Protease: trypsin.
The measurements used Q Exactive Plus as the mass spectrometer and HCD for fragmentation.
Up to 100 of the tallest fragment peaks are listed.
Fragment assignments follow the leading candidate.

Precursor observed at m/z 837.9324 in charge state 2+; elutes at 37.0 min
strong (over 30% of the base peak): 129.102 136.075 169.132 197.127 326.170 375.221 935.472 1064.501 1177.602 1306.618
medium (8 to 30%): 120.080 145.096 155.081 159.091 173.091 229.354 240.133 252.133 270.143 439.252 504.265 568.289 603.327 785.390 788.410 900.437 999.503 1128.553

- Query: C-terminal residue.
  Aspartate (D).

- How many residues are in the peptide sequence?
  Its length is 15 residues.

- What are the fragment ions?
  imm. F = 120.08, a2 = 145.10, b2-H2O = 155.08, b2 = 173.09, b3-H2O = 252.13, b3 = 270.14, int(PVE) = 326.17, y3 = 375.22, int(PVEL) = 439.25, y4 = 504.27, y5 = 603.33, y7 = 788.41, y8 = 935.47, y10 = 1177.60

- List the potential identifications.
  ATPVELEFGQVEKLD [high, 99%]

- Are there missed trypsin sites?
  1 altogether: after K13.